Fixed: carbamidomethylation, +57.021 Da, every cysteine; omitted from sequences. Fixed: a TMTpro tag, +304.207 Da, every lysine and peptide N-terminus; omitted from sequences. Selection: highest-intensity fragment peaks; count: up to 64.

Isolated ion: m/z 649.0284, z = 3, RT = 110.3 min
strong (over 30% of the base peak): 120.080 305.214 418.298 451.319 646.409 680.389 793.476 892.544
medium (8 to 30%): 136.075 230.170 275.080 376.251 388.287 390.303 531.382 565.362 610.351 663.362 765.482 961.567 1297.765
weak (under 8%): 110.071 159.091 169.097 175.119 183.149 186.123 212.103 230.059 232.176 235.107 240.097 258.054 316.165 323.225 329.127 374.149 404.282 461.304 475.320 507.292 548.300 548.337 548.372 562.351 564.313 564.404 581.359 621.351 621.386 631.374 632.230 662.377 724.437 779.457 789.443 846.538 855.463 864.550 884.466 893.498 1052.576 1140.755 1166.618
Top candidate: LLDFVCNVDNK
Assignment confidence: firm, 99%
PTMs: only the fixed ones | Molecular formula: C74[13C]14H143N17[15N]4O25S | Error: -0.1 ppm | Observed mass: 1944.063 Da | Stretches of unproven order: none
Peak annotations:
120.080: Imm-F
275.080: internal-CN
305.214: cleaved tag
374.149: internal-VCN
390.303: a1
418.298: b1
451.319: y1
531.382: b2
548.337: y2-NH3
565.362: y2
646.409: b3
662.377: y3-H2O
663.362: y3-NH3
680.389: y3
765.482: a4
779.457: y4
793.476: b4
864.550: a5
892.544: b5
893.498: y5
1052.576: b6
1166.618: b7

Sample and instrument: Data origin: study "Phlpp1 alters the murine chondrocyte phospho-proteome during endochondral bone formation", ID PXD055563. This sample is of Mus musculus origin. Cleaved with trypsin. Mass spectrometer: Orbitrap Fusion Lumos.